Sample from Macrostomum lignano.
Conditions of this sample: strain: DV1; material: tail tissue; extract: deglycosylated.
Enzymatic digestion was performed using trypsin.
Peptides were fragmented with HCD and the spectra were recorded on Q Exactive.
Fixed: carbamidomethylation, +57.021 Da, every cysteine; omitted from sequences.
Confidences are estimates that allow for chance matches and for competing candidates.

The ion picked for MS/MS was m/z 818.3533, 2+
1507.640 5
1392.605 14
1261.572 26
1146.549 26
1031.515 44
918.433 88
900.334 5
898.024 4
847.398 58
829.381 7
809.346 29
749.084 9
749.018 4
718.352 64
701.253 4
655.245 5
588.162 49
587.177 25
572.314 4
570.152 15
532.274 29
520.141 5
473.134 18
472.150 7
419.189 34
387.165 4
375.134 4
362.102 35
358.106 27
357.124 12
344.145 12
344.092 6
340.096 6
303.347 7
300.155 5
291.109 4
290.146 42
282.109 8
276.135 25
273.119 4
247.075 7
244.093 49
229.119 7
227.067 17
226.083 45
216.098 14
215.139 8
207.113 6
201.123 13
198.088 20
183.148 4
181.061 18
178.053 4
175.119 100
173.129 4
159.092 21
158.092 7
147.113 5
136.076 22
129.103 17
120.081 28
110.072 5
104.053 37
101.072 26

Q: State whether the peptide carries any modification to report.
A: No reportable modification.

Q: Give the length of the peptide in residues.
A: Its length is 13 residues.

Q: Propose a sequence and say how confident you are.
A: QDMDDLAEWIEDR - 0.99

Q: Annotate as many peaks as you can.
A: 101.072 a1, 104.053 imm(M), 158.092 y1-NH3, 159.092 imm(W), 175.119 y1, 201.123 internal DL-CO, 216.098 a2, 226.083 b2-H2O, 227.067 b2-NH3, 229.119 internal DL, 244.093 b2, 247.075 internal DM, 273.119 y2-NH3, 290.146 y2, 300.155 internal DLA, 344.145 internal DDL, 357.124 b3-H2O, 358.106 b3-NH3, 362.102 internal DMD, 375.134 b3, 387.165 internal AEW, 419.189 y3, 472.150 b4-H2O, 473.134 b4-NH3, 532.274 y4, 587.177 b5-H2O, 588.162 b5-NH3, 701.253 b6-NH3, 718.352 y5, 809.346 precursor-H2O^2+, 829.381 y6-H2O, 847.398 y6, 900.334 b8-H2O, 918.433 y7, 1031.515 y8, 1146.549 y9, 1261.572 y10, 1392.605 y11, 1507.640 y12

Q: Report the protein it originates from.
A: Spectrin beta chain (BOX15_Mlig013263g1, A0A267FG89), residues 1287 to 1299 (other genes whose proteins hold it: 5).

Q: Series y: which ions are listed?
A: y1, y2, y3, y4, y5, y6, y7, y8, y9, y10, y11 and y12.

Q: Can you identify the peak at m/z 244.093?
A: At m/z 244.093 the ion is b2, which denotes the first 2 residues (QD), charge 1+.